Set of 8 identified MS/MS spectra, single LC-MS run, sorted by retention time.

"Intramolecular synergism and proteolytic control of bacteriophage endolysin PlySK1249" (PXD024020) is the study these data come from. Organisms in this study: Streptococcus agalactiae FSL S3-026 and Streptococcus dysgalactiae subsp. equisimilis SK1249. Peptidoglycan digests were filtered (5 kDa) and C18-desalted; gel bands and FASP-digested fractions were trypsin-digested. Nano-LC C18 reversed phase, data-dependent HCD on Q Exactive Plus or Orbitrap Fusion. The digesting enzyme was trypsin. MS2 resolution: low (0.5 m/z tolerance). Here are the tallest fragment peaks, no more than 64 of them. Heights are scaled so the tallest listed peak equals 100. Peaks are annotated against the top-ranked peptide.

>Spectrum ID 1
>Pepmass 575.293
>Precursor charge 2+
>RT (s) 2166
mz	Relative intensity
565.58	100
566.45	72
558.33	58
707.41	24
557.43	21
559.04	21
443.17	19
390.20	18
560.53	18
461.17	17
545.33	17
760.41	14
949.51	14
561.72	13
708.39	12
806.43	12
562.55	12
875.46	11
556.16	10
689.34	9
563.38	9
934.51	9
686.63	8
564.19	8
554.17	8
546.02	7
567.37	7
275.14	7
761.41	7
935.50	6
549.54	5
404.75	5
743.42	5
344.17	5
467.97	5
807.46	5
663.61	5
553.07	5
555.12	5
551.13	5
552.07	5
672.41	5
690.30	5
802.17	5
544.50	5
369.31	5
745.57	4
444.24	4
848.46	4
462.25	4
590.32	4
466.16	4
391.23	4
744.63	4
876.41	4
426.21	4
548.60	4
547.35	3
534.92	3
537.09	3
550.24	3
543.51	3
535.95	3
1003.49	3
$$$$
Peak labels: 275.14 = y2 +QK, 390.20 = y3 +D, 461.17 = y4 +A, 707.41 = y6 +FV, 806.43 = y7 +V, 934.51 = y8 +Q, 344.17 = b3 +TNQ, 443.17 = b4 +V, 590.32 = b5 +F, 689.34 = b6 +V, 760.41 = b7 +A, 875.46 = b8 +D, 1003.49 = b9 +Q, 426.21 = b4-17, 672.41 = b6-17, 743.42 = b7-17, 391.23 = y3 iso1, 462.25 = y4 iso1, 708.39 = y6 iso1, 761.41 = b7 iso1, 807.46 = y7 iso1, 876.41 = b8 iso1, 935.50 = y8 iso1
Rank 1: TNQVFVADQK (prob. 90%)
Theoretical neutral mass: 1148.5826 Da
Measured neutral mass: 1148.571 Da
Order taken from the database: T1-N2

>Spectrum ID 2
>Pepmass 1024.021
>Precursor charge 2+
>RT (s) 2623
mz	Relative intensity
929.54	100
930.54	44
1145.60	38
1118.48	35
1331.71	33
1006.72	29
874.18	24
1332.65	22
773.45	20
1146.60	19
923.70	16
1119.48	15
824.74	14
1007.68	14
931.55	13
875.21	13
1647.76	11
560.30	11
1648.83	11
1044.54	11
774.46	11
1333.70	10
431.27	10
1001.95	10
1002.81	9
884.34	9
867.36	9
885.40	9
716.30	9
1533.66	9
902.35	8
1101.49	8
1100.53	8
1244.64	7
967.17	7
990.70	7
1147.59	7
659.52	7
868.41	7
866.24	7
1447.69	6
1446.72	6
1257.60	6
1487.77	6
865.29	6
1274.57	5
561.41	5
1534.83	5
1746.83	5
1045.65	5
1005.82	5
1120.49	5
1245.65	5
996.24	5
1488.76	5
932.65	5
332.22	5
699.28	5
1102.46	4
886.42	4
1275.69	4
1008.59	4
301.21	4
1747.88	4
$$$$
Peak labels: 332.22 = y3 +GKK, 431.27 = y4 +V, 560.30 = y5 +E, 659.52 = y6 +V, 773.45 = y7 +N, 929.54 = y9 +GV, 1044.54 = y10 +D, 1145.60 = y11 +T, 1244.64 = y12 +V, 1331.71 = y13 +S, 1446.72 = y14 +D, 1533.66 = y15 +S, 1647.76 = y16 +N, 824.74 = y16(2+), 1746.83 = y17 +V, 874.18 = y17(2+), 923.70 = y18(2+) +V, 967.17 = y19(2+) +S, 301.21 = b3 +NSV, 716.30 = b7, 902.35 = b9 +SV, 1118.48 = b11 +TD, 1274.57 = b13 +GV, 1487.77 = b15 +NV, 699.28 = b7-17, 884.34 = b9-18, 1100.53 = b11-18, 1101.49 = b11-17, 1257.60 = b13-17, 561.41 = y5 iso1, 774.46 = y7 iso1, 930.54 = y9 iso1, 1045.65 = y10 iso1, 1102.46 = b11-17 iso1, 1119.48 = b11 iso1, 1146.60 = y11 iso1, 1245.65 = y12 iso1, 1275.69 = b13 iso1, 1332.65 = y13 iso1, 1447.69 = y14 iso1, 1488.76 = b15 iso1, 1534.83 = y15 iso1, 1648.83 = y16 iso1, 1747.88 = y17 iso1
Rank 1: NSVVNSDSVTDGVNVEVGKK (prob. 99%)
Theoretical neutral mass: 2046.0229 Da
Measured neutral mass: 2046.027 Da
Order taken from the database: G12-V13, G18-K20

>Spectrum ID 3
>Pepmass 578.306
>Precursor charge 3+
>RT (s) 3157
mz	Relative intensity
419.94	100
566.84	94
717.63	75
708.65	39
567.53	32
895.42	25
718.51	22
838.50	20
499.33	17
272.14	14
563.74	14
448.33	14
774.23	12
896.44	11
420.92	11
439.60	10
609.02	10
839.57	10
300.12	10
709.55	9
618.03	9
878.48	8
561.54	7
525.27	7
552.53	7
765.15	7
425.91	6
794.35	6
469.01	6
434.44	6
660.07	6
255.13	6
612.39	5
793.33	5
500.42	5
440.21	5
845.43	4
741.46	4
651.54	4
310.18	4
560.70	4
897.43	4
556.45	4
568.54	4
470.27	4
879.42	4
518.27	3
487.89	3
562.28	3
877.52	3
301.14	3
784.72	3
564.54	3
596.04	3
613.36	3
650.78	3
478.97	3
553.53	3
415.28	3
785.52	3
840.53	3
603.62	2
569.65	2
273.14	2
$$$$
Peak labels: 499.33 = y5, 612.39 = y6 +I, 741.46 = y7 +E, 838.50 = y8 +P, 419.94 = y8(2+), 470.27 = y9(2+) +T, 717.63 = y14(2+), 774.23 = y15(2+) +I, 300.12 = b2 +WI, 415.28 = b3 +D, 794.35 = b7, 895.42 = b8 +T, 448.33 = b8(2+), 618.03 = b11(2+) +PEI, 708.65 = y14-18(2+), 525.27 = b4-18, 609.02 = b11-18(2+), 272.14 = a2 or b4(2+), 500.42 = y5 iso1, 613.36 = y6 iso1, 839.57 = y8 iso1, 896.44 = b8 iso1
Rank 1: WIDQHGGTPEIPAALK (prob. 99%)
Theoretical neutral mass: 1731.8944 Da
Measured neutral mass: 1731.896 Da
Order taken from the database: Q4-G7, P12-K16

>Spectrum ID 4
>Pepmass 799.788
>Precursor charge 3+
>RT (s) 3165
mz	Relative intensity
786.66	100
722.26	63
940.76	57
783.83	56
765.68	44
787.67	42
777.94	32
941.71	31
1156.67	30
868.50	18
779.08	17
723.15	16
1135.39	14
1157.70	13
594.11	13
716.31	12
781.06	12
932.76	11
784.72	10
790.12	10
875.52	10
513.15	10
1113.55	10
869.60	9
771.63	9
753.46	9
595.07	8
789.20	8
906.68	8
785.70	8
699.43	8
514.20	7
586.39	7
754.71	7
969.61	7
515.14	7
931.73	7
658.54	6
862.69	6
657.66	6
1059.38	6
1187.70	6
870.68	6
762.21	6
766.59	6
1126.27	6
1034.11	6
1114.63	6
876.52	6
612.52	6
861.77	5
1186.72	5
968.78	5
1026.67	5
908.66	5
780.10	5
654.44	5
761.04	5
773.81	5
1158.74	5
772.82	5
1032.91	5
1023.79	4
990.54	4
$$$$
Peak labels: 586.39 = y6, 875.52 = y9 +AFA, 1156.67 = y12 +PAI, 765.68 = y16(2+), 1135.39 = y24(2+), 654.44 = b7, 753.46 = b8 +V, 868.50 = b9 +D, 969.61 = b10 +T, 1026.67 = b11 +G, 1113.55 = b12 +S, 906.68 = b19(2+), 1034.11 = b22(2+) +PTG, 869.60 = b9 iso1, 876.52 = y9 iso1, 1114.63 = b12 iso1, 1157.70 = y12 iso1
Rank 1: KGVVQAAVDTGSKPAIAFAPTGLAK (prob. 99%)
Theoretical neutral mass: 2396.3427 Da
Measured neutral mass: 2396.342 Da
Order taken from the database: G2-A7, P14-I16, A17-A19, P20-G22, L23-K25

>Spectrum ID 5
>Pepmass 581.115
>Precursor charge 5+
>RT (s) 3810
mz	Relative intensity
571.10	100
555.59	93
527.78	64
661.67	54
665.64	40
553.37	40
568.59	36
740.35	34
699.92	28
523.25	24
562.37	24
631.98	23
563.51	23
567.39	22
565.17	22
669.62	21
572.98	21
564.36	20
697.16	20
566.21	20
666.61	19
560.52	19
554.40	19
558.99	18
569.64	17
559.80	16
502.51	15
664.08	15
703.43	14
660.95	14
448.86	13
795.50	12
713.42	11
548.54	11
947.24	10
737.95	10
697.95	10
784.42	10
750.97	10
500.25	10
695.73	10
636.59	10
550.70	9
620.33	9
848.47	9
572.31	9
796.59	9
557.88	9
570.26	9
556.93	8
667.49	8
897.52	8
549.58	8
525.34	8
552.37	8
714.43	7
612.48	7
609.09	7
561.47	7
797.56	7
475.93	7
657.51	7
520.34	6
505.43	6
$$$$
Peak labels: 553.37 = y5, 795.50 = y7 +EI, 505.43 = y9(2+) +LT, 661.67 = y18(3+), 525.34 = b9(2+), 947.24 = b17(2+), 552.37 = b5-17, 554.40 = y5 iso1
Rank 1: NQVNIHLTEAHSTFTAQLTEIPIVPK (prob. 90%)
Theoretical neutral mass: 2900.5396 Da
Measured neutral mass: 2900.539 Da
Order taken from the database: N1-T8, A10-Q17, L18-T19, E20-I21, P22-K26

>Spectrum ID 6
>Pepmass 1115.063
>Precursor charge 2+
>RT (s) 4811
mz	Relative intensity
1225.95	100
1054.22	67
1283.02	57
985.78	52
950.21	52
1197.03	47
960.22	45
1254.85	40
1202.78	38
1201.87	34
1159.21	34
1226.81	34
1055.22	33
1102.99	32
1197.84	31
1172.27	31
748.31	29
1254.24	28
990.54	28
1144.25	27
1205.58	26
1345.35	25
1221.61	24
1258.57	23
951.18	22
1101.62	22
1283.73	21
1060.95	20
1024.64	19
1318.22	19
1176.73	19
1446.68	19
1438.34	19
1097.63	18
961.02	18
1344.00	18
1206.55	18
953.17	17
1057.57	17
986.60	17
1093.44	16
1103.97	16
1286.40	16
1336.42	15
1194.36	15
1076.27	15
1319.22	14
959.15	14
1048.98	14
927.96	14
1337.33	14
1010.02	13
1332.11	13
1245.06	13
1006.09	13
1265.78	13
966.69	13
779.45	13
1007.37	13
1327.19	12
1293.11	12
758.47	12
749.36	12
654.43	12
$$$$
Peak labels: 748.31 = y6, 990.54 = y8 +EI, 1205.58 = y10 +SQ, 1446.68 = y12 +QL, 950.21 = y16(2+), 985.78 = y17(2+) +A, 654.43 = b6, 1024.64 = b9 +EQL, 1221.61 = b11-18, 749.36 = y6 iso1, 1206.55 = y10 iso1
Rank 1: MQAPILEQLSQEIDEDELK (prob. 90%)
Theoretical neutral mass: 2228.0882 Da
Measured neutral mass: 2228.111 Da
Order taken from the database: M1-Q2, P4-L6, Q8-L9, S10-Q11, E12-I13, D14-K19

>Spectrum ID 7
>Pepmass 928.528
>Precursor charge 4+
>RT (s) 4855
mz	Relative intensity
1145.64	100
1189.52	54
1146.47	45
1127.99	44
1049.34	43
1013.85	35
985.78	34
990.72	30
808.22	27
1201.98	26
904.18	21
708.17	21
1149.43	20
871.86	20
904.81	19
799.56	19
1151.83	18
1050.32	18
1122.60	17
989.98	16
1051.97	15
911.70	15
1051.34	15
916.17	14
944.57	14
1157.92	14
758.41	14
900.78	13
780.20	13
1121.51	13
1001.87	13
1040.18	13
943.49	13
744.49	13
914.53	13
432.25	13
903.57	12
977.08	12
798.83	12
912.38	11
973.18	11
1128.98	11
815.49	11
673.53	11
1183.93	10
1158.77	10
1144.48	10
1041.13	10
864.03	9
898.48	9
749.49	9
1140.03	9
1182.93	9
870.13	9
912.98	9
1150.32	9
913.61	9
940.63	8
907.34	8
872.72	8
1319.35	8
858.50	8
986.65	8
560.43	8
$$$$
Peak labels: 432.25 = y4, 560.43 = y5 +Q, 673.53 = y6 +L, 744.49 = y7 +A, 815.49 = y8 +A, 943.49 = y9 +Q, 1049.34 = y19(2+), 1149.43 = y21(2+) +TV, 749.49 = b8, 990.72 = b10 +QL, 708.17 = b14(2+), 758.41 = b15(2+) +T, 808.22 = b16(2+) +V, 985.78 = b19(2+) +QQV
Rank 1: AITHAVGVQLNPNVTVQQVDQEIVTLQAALQTALK (prob. 90%)
Theoretical neutral mass: 3710.0367 Da
Measured neutral mass: 3710.083 Da
Order taken from the database: A1-V8, Q9-L10, N11-V14, Q17-V19, D20-L26, T32-K35

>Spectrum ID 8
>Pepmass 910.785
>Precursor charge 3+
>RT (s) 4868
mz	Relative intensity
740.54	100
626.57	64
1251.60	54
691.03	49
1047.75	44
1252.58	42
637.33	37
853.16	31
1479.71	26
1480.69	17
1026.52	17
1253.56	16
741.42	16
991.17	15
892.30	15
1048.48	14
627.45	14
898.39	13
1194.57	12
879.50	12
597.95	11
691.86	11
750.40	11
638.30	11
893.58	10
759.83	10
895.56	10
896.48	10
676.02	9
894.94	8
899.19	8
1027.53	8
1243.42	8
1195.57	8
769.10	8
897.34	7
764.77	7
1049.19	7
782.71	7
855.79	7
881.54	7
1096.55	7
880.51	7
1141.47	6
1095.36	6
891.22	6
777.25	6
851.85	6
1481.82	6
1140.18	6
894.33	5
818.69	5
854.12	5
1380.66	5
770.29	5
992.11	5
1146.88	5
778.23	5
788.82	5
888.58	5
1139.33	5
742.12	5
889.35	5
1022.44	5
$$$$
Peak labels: 637.33 = y5, 750.40 = y6 +I, 879.50 = y7 +E, 1026.52 = y8 +F, 1251.60 = y11 +PGA, 626.57 = y11(2+), 676.02 = y12(2+) +V, 769.10 = y13(2+) +W, 1095.36 = b10, 1194.57 = b11 +V, 597.95 = b11(2+), 1380.66 = b12 +W, 691.03 = b12(2+), 1479.71 = b13 +V, 740.54 = b13(2+), 788.82 = b14(2+) +P, 853.16 = b16(2+) +GA, 991.17 = b18(2+) +FE, 1047.75 = b19(2+) +I, 1243.42 = b22(2+) +PYM, 638.30 = y5 iso1, 880.51 = y7 iso1, 1027.53 = y8 iso1, 1195.57 = b11 iso1, 1252.58 = y11 iso1, 1480.69 = b13 iso1
Rank 1: HGVSEEDIDIVWVPGAFEIPYMAR (prob. 90%)
Theoretical neutral mass: 2729.3159 Da
Taxon: Streptococcus agalactiae
Measured neutral mass: 2729.333 Da
Order taken from the database: H1-I10, G15-A16, P20-M22, A23-R24